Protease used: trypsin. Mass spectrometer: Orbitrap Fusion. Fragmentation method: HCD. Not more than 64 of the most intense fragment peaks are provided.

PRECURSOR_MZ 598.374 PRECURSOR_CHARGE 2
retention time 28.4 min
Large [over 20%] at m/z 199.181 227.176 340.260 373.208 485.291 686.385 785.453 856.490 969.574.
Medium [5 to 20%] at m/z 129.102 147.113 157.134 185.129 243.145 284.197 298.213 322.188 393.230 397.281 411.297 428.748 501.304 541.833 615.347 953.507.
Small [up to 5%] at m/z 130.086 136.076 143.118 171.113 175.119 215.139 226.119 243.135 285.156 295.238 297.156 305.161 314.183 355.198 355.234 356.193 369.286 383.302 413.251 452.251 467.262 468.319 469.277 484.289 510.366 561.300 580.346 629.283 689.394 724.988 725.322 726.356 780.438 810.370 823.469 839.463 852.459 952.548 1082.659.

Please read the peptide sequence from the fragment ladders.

The precursor ion at m/z 598.374 carries charge 2+, so its neutral mass is 1194.733 Da.

y ions in order from the C-terminus, measured from water plus a proton (19.018):
y1 147.113: +128.095 = K
y3 373.208: +226.095 = a gap (could be E + P, in either order)
y4 501.304: +128.096 = K
y5 615.347: +114.043 = N
y6 686.385: +71.038 = A
y7 785.453: +99.068 = V
y8 856.490: +71.037 = A
y9 969.574: +113.084 = L/I
y10 1082.659: +113.085 = L/I
The last y ion falls 113.08 short of MH+, which corresponds to L/I

Start at 1.007 (a proton) and follow the b series from the N-terminus:
b2 227.176: +226.169 = a mass that would fit L/I + L/I
b3 340.260: +113.084 = L/I
b4 411.297: +71.037 = A
b5 510.366: +99.069 = V

These steps get as far as LLLAVANK(226.095 Da)K, leaving the gaps open. Read L as L or I.

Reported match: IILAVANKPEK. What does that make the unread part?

Gap 226.095 -> PE (226.095)
Peptide mass: 1194.734 Da (calculated).

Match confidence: 99%
Fragment matches: y(1) = 147.113, y(3) = 373.208, y(4) = 501.304, y(5) = 615.347, y(6) = 686.385, y(7) = 785.453, y(7)++ = 393.230, y(8) = 856.490, y(8)++ = 428.748, y(9) = 969.574, y(9)++ = 485.291, y(10) = 1082.659, y(10)++ = 541.833, b(2) = 227.176, b(3) = 340.260, b(4) = 411.297, b(5) = 510.366, y(1)-H2O = 129.102, y(1)-NH3 = 130.086, y(3)-H2O = 355.198, y(8)-NH3 = 839.463, y(9)-NH3 = 952.548, a(2) = 199.181, a(4) = 383.302, AV-CO internal = 143.118, LA-CO internal = 157.134, AV internal = 171.113, LA internal = 185.129, NK internal = 243.145, LAV internal = 284.197, VAN internal = 285.156, ILA internal = 298.213, ANK internal = 314.183, LAVA internal = 355.234, AVAN internal = 356.193, ILAV internal = 397.281, VANK internal = 413.251